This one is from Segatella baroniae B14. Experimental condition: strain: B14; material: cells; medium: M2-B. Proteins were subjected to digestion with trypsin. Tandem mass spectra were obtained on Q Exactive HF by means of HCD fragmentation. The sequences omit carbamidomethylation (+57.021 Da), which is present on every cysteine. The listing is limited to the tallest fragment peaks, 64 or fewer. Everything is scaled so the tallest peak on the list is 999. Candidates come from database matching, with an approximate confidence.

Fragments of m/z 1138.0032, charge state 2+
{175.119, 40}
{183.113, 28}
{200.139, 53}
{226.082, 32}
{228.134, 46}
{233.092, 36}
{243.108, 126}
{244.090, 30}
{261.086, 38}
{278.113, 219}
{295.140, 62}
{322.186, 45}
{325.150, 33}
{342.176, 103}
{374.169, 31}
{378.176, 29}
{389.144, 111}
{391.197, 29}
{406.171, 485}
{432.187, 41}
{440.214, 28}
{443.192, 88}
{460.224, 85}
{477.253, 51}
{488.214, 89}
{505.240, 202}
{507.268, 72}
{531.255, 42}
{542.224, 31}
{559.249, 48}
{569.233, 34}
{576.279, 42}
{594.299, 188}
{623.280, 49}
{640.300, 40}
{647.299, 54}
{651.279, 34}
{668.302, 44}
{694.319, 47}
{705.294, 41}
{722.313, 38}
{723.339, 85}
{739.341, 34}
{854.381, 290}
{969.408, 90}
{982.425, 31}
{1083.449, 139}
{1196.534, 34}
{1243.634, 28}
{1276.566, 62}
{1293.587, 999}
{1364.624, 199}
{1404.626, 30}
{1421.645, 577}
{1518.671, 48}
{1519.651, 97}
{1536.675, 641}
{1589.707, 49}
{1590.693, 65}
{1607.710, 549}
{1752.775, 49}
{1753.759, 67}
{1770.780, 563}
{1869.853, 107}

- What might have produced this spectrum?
  YNQVYAN[Deamidated]GAPLNDMESGQFR
ID confidence: confident
Alternatives: none in contention

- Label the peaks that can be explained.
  {"y11": 1293.587, "y14": 1536.675, "y16": 1770.780, "y15": 1607.710, "b3": 406.171, "b2": 278.113, "b4": 505.240, "y12": 1364.624, "y5": 594.299, "y9": 1083.449, "NQ internal": 243.108, "b3-NH3": 389.144, "y17": 1869.853, "NQV internal": 342.176, "y14-NH3": 1519.651, "y8": 969.408, "b4-NH3": 488.214, "y6": 723.339, "y4": 507.268, "y16-NH3": 1753.759, "y15-NH3": 1590.693, "y11-NH3": 1276.566, "y11^2": 647.299, "QV-CO internal": 200.139, "y15-H2O": 1589.707, "y16-H2O": 1752.775, "y14-H2O": 1518.671, "QV internal": 228.134, "y2": 322.186, "b5": 668.302, "y1": 175.119, "b2-NH3": 261.086, "b6-NH3": 722.313, "b6": 739.341, "b5-NH3": 651.279, "y10": 1196.534, "b9": 982.425, "QVY internal": 391.197, "a3": 378.176, "PLND internal": 440.214}

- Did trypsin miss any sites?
  The peptide contains none.